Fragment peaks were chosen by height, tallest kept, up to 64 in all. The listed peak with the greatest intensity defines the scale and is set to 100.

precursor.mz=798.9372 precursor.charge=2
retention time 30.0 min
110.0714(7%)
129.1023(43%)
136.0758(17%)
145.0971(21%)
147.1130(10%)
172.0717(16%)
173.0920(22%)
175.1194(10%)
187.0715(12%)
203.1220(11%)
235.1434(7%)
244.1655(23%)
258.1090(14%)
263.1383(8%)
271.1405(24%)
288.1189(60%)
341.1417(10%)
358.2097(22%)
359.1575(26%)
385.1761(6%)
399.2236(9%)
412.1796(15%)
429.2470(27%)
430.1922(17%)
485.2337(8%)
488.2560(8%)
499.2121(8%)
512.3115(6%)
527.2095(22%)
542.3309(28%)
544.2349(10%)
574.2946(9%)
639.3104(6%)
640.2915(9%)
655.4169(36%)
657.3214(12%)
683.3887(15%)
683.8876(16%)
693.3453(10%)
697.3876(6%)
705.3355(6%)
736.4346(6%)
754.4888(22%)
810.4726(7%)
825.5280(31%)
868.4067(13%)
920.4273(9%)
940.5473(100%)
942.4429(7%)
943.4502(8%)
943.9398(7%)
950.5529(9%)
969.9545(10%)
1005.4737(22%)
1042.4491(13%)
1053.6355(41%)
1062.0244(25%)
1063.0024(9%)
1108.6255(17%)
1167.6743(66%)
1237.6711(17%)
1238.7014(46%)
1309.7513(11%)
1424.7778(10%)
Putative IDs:
  TADAANLDAVIIANPK: 0.99
Modifications: none | Elemental formula: C69H117N19O24 | Theoretical neutral mass: 1595.8519 Da | Precursor error: +5.0 ppm | Intensity explained: 69% | Bonds covered: 14 of 15 | Observed mass: 1595.860 Da | Order taken from the database: T1-A2
Fragment ions:
110.0714(7%) <unassigned>
129.1023(43%) <y1-H2O>
136.0758(17%) <unassigned>
145.0971(21%) <a2>
147.1130(10%) <y1>
172.0717(16%) <unassigned>
173.0920(22%) <b2>
175.1194(10%) <unassigned>
187.0715(12%) <int. AD>
203.1220(11%) <unassigned>
235.1434(7%) <unassigned>
244.1655(23%) <y2>
258.1090(14%) <int. ADA>
263.1383(8%) <unassigned>
271.1405(24%) <unassigned>
288.1189(60%) <b3>
341.1417(10%) <b4-H2O>
358.2097(22%) <y3>
359.1575(26%) <b4>
385.1761(6%) <unassigned>
399.2236(9%) <int. LDAV>
412.1796(15%) <b5-H2O>
429.2470(27%) <y4>
430.1922(17%) <b5>
485.2337(8%) <unassigned>
488.2560(8%) <unassigned>
499.2121(8%) <unassigned>
512.3115(6%) <unassigned>
527.2095(22%) <b6-NH3>
542.3309(28%) <y5>
544.2349(10%) <b6>
574.2946(9%) <unassigned>
639.3104(6%) <b7-H2O>
640.2915(9%) <b7-NH3>
655.4169(36%) <y6>
657.3214(12%) <b7>
683.3887(15%) <unassigned>
683.8876(16%) <unassigned>
693.3453(10%) <unassigned>
697.3876(6%) <unassigned>
705.3355(6%) <unassigned>
736.4346(6%) <unassigned>
754.4888(22%) <y7>
810.4726(7%) <unassigned>
825.5280(31%) <y8>
868.4067(13%) <unassigned>
920.4273(9%) <unassigned>
940.5473(100%) <y9>
942.4429(7%) <b10>
943.4502(8%) <b10 M+1>
943.9398(7%) <unassigned>
950.5529(9%) <unassigned>
969.9545(10%) <unassigned>
1005.4737(22%) <unassigned>
1042.4491(13%) <unassigned>
1053.6355(41%) <y10>
1062.0244(25%) <unassigned>
1063.0024(9%) <unassigned>
1108.6255(17%) <unassigned>
1167.6743(66%) <y11>
1237.6711(17%) <unassigned>
1238.7014(46%) <y12>
1309.7513(11%) <y13>
1424.7778(10%) <y14>

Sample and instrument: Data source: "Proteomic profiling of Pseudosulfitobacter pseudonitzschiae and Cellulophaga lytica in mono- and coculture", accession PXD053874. Species in the dataset: Cellulophaga lytica and Pseudosulfitobacter pseudonitzschiae. Sample conditions: material: cells from agar colonies; medium: RMAR agar (1.2% agar). Enzyme used for proteolysis: trypsin. Precursors were fragmented using HCD; instrument: Orbitrap Exploris 480.